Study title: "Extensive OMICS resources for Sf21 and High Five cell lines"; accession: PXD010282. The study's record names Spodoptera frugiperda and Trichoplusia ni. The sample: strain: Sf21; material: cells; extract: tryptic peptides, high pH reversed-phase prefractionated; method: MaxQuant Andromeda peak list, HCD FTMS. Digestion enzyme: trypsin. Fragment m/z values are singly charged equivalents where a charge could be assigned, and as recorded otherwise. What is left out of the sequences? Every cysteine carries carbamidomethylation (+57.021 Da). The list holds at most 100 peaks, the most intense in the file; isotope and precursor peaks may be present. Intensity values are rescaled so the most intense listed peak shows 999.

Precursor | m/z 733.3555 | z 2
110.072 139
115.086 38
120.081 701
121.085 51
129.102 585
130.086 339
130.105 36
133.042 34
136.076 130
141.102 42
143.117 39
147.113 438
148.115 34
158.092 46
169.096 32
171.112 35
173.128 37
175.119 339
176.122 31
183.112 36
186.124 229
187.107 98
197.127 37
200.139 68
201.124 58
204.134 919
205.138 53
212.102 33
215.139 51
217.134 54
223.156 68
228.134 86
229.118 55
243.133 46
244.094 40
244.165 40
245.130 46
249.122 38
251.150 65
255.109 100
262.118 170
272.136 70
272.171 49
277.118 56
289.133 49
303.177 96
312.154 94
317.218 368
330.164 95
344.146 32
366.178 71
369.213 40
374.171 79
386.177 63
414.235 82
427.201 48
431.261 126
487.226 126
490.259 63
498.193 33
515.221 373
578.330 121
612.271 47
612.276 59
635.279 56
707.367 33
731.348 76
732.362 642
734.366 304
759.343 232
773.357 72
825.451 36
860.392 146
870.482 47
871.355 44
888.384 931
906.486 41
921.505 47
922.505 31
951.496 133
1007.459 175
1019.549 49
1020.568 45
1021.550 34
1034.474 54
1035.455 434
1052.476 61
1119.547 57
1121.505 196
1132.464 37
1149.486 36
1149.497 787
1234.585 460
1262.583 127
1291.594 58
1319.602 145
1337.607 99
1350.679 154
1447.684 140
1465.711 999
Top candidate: DRNEPFEFNLGK
Certainty: 99%
Mods: none
Molecular formula: C65H96N18O21
Monoisotopic mass: 1464.6997 Da
Error: -2.2 ppm
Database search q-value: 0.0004
Residues whose order the peaks leave open: none
Ions assigned: 120.08 imm. F | 121.09 imm. F isotope | 129.10 y1-H2O | 130.09 y1-NH3 | 130.11 y1-H2O isotope | 143.12 int(LG-CO) | 147.11 y1 | 148.12 y1 isotope | 171.11 int(LG) | 186.12 y2-H2O | 187.11 y2-NH3 | 200.14 int(NL-CO) | 204.13 y2 | 205.14 y2 isotope | 217.13 int(PF-CO) | 228.13 int(NL) | 244.09 int(NE) | 245.13 int(PF) | 249.12 int(FE-CO) | 255.11 b2-NH3 | 262.12 int(FN) | 272.14 b2 | 277.12 int(FE) | 317.22 y3 | 374.17 int(EPF) | 386.18 b3 | 414.24 y4-NH3 | 431.26 y4 | 487.23 a4 | 498.19 b4-NH3 | 515.22 b4 | 578.33 y5 | 612.28 b5 | 635.28 int(PFEFN) | 707.37 y6 | 731.35 a6 | 759.34 b6 | 860.39 a7 | 871.36 b7-NH3 | 888.38 b7 | 951.50 y8 | 1007.46 a8 | 1035.46 b8 | 1121.51 a9 | 1132.46 b9-NH3 | 1149.50 b9 | 1234.59 a10 | 1262.58 b10 | 1319.60 b11 | 1350.68 y11 | 1465.71 parent